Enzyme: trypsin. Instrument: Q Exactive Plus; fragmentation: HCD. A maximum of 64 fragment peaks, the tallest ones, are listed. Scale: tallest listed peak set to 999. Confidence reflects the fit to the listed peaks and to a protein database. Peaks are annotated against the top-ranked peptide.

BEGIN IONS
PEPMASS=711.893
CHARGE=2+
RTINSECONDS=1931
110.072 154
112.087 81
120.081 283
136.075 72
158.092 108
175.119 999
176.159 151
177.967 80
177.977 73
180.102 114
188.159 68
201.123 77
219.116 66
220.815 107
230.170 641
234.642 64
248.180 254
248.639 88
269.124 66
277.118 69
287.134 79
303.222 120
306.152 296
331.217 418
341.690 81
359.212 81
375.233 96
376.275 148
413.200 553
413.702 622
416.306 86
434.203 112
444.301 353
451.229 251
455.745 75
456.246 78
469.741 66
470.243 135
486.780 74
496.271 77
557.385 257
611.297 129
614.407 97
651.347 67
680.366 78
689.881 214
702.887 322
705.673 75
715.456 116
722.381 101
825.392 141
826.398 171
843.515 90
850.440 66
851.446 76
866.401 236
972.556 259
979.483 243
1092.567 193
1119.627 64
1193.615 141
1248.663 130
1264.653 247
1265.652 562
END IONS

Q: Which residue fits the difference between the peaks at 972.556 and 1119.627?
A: The gap amounts to 147.071; the matching residue is phenylalanine (F) at residue mass 147.068.

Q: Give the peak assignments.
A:
ion	m/z
immonium R-NH3	112.087
immonium F	120.081
y1-NH3	158.092
y1	175.119
cleaved tag	230.170
internal EF	277.118
y2-NH3	287.134
a1	303.222
b1	331.217
a2	416.306
y3-NH3	434.203
b2	444.301
y3	451.229
b3	557.385
b4	614.407
precursor-H2O^2	702.887
b5	715.456
b6	843.515
y7	866.401
b7	972.556
y8	979.483
y9	1092.567
b8	1119.627
b9	1248.663

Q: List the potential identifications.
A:
- [TMT6plex]-TIIGTQEFER (prob. 0.99)

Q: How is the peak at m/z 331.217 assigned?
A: The ion at m/z 331.217 is b1, corresponding to the first residue (T), charge 1+.

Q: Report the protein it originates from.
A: Zinc dependent phospholipase C (E8L03_11540, A0ABX6NG27), residues 281 to 290 (other genes whose proteins hold it: 1).

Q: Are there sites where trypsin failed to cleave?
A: It has none.

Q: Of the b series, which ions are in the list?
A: b1, b2, b3, b4, b5, b6, b7, b8 and b9.